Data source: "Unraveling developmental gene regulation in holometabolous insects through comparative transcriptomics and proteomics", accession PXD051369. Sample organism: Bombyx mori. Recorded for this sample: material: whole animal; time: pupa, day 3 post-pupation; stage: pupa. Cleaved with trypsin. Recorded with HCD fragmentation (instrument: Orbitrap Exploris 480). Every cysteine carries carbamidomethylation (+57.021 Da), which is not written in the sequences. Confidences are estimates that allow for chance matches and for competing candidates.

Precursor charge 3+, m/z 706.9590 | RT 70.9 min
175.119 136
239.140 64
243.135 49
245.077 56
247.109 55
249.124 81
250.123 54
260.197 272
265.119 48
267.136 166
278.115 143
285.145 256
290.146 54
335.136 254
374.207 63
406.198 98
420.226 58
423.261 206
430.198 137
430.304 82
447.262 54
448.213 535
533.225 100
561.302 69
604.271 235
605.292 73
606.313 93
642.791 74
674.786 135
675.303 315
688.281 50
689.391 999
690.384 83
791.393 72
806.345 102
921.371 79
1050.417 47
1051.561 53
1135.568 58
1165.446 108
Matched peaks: y1 175.119, y2 290.146, y4 533.225, y5 604.271, y6 675.303, y7 806.345, y8 921.371, y9 1050.417, y10 1165.446, a2 265.119
Top hit: EYNSVM(+15.99)TLDEDMAANEDR
Estimated probability: 99%
Next best: none close
Mods: oxidation on M6
Formula: C84H131N23O37S2
Backbone bonds with an ion: 9 of 17
Precursor neutral mass: 2117.855 Da
Order not fixed by the main ion series: E1-L8, N15-E16